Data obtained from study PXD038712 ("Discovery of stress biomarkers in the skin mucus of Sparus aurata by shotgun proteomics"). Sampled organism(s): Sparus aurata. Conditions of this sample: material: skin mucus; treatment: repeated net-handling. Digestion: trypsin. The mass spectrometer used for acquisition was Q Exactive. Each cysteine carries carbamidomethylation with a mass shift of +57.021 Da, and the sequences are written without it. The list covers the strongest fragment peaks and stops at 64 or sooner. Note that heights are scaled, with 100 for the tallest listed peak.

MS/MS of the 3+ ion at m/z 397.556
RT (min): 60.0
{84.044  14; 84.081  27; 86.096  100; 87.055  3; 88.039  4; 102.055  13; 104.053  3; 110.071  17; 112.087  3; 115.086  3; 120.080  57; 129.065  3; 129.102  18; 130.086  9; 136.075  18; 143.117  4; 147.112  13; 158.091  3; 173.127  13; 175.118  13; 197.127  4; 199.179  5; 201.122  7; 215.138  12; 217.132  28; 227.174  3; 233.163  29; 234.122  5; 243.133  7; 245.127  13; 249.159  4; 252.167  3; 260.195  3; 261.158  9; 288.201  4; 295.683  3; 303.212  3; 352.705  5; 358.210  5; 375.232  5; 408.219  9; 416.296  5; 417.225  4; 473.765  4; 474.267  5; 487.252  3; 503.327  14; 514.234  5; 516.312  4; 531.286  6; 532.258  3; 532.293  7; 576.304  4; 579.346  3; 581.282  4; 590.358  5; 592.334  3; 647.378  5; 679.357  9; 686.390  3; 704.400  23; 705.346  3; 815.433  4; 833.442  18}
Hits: {"PFLEGGSSLRK": "99%"}
Elemental formula: C53H87N15O16
Monoisotopic mass: 1189.6455 Da
Explained intensity: 75%
Bond coverage: 9 of 10
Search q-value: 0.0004
Source protein: Uncharacterized protein (LOC115573999, A0A671WVG5)
Protein positions: 292-302
Order taken from the database: P1-F2
Fragment annotation: y1 (147.11), y2 (303.21), y3 (416.30), y4 (503.33), y4^2 (252.17), y5 (590.36), y5^2 (295.68), y6 (647.38), y7 (704.40), y7^2 (352.71), y8 (833.44), y8^2 (417.23), y9^2 (473.77), b2 (245.13), b3 (358.21), b4 (487.25), y1-H2O (129.10), y1-NH3 (130.09), y7-H2O (686.39), y8-H2O (815.43), y8-H2O^2 (408.22), a2 (217.13), internal SL-CO (173.13), internal SL (201.12), internal LE-CO (215.14), internal FL-CO (233.16), internal LE (243.13), internal FL (261.16), E-H2O immonium (84.04), K-NH3 immonium (84.08), L/I immonium (86.10), E immonium (102.06), R-NH3 immonium (112.09), F immonium (120.08)